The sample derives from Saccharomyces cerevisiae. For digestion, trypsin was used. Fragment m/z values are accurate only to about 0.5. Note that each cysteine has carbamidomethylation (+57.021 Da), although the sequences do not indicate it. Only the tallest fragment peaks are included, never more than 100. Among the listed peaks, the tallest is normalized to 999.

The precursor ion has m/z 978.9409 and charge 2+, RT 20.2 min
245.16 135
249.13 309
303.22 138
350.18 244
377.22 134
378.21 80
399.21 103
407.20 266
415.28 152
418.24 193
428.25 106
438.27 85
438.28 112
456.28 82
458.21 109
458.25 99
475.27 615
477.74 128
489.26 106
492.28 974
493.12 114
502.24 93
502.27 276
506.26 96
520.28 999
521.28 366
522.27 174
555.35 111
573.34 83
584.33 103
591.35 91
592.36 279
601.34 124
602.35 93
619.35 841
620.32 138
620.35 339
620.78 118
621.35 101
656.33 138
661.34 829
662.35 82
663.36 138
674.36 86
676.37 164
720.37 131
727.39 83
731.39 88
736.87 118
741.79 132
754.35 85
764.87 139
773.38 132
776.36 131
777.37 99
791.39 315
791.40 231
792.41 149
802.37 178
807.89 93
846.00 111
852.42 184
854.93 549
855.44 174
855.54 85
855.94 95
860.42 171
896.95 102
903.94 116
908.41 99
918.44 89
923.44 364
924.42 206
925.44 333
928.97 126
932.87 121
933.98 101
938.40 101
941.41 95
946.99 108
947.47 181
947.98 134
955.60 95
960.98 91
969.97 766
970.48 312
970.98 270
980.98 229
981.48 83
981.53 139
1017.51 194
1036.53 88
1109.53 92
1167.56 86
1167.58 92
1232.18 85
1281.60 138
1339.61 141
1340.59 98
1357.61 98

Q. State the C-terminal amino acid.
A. Arginine, symbol R.

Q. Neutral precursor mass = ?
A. (m/z − 1.00728) × 2 = 1955.867 Da.

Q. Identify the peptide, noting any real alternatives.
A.
* M[Oxidation]TTGIVGDGSVFDWGDQR (99%)

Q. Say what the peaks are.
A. 520.28 is b5; 492.28 is a5; 619.35 is b6; 661.34 is y5; 969.97 is precursor-H2O(2+); 475.27 is y4; 854.93 is y16(2+); 521.28 is b5 M+1; 923.44 is y7; 791.39 is b8; 249.13 is b2; 502.27 is b5-H2O; 407.20 is b4; 350.18 is b3; 924.42 is y7 M+1; 418.24 is y3; 676.37 is b7; 303.22 is y2; 620.32 is b6 M+1; 1281.60 is y11; 773.38 is b8-H2O; 776.36 is y6; 601.34 is b6-H2O; 555.35 is y9(2+); 458.21 is y4-NH3; 1109.53 is y9; 591.35 is a6; 662.35 is y5 M+1

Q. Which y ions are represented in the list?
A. y2, y3, y4, y5, y6, y7, y9, y11 and y16.

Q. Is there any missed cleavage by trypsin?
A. Zero missed sites.